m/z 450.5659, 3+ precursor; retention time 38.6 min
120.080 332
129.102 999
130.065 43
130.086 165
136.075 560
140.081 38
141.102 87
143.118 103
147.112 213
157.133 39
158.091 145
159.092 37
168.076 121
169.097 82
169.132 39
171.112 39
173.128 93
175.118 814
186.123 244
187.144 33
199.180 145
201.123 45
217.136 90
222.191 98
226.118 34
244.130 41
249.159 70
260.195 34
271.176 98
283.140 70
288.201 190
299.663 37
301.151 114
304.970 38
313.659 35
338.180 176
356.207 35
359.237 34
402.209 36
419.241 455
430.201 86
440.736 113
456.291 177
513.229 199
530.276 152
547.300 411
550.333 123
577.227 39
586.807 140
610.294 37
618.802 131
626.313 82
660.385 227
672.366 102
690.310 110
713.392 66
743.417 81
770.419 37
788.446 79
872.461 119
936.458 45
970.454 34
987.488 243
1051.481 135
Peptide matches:
* IGKDEM[+15.9949]LQMIR - 0.99
Precursor error: -6.2 ppm
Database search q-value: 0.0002
Protein: SWI/SNF-related matrix-associated actin-dependent regulator of chromatin subfamily A member 5 (Smarca5, Q91ZW3)
Residues: 644-654
Taxon: Mus musculus
Neutral mass: 1348.676 Da
Residues the ladder does not order: E5-M6
Peak identities:
y1 175.12
y3 419.24
y4 547.30
y8-CH4SO 987.49
y5 660.39
y2 288.20
y4-NH3 530.28
y1-NH3 158.09
y10-CH4SO 2+ 586.81
y8 1051.48
y10 2+ 618.80
y7-CH4SO 872.46
int. GKD 301.15
b6 690.31
a2 143.12
y2-NH3 271.18
b3-H2O 2+ 141.10
b6-CH4SO 626.31
y6-CH4SO 743.42
y7 936.46
b2 171.11
y10-NH3 2+ 610.29

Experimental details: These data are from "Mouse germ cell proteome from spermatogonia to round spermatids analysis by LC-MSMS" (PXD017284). Sample organism: Mus musculus. Sample details: material: male germ cells; fraction: fraction 3. Digestion of the proteins employed trypsin. Instrument used: Q Exactive HF. Fragmentation used: HCD.